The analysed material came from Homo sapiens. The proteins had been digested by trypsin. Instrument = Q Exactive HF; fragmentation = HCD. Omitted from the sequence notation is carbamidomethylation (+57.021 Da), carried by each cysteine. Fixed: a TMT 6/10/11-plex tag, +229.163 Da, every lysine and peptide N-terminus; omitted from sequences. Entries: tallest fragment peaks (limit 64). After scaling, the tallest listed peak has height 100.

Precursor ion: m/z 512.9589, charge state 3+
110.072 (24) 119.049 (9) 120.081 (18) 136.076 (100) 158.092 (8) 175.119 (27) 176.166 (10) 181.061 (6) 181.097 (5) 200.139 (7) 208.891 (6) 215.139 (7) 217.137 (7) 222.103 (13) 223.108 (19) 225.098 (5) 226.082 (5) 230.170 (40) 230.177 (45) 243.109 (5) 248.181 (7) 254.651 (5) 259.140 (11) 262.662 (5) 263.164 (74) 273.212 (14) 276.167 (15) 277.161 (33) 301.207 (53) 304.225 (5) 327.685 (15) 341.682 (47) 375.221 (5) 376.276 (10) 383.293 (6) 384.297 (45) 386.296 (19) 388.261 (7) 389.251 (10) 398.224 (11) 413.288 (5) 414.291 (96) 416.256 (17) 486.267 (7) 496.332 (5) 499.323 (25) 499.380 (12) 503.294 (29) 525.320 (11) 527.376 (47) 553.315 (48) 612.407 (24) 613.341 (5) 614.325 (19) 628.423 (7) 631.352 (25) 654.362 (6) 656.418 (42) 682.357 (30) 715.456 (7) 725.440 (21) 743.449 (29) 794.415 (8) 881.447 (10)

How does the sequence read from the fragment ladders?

Neutral mass 1535.855 Da (precursor m/z 512.9589, 3+).

y fragments, read from the C-terminus, starting with one water and one proton (19.018):
y1 175.119: +156.101 = R
y2 276.167: +101.048 = T
y3 389.251: +113.084 = L/I
y4 503.294: +114.043 = N
y5 631.352: +128.058 = Q
y6 794.415: +163.063 = Y
y7 881.447: +87.032 = S
Difference between MH+ and the last y ion: 655.42 = a gap of unknown composition

b ladder as read from the N-terminus, with a proton (1.007) as the base:
b1 301.207: +300.200 = A with the terminal +229.16
b2 414.291: +113.084 = L/I
b3 527.376: +113.085 = L/I
b4 656.418: +129.042 = E
b5 743.449: +87.031 = S

We match the spectrum to ALIESYQNLTR, calculated mass 1535.851 Da. Note that the steps do not separate L from I.

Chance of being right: 99%
Labelled peaks: y1 at 175.119; y2 at 276.167; y3 at 389.251; y4 at 503.294; y5 at 631.352; y6 at 794.415; y7 at 881.447; b1 at 301.207; b2 at 414.291; b3 at 527.376; b4 at 656.418; b5 at 743.449; y1-NH3 at 158.092; y2-NH3 at 259.140; y4-NH3 at 486.267; y5-H2O at 613.341; y5-NH3 at 614.325; b5-H2O at 725.440; a1 at 273.212; a2 at 386.296; a3 at 499.380; a4 at 628.423; a5 at 715.456; int(LT) at 215.139; int(QN) at 243.109; immonium Y at 136.076; intact tag at 230.170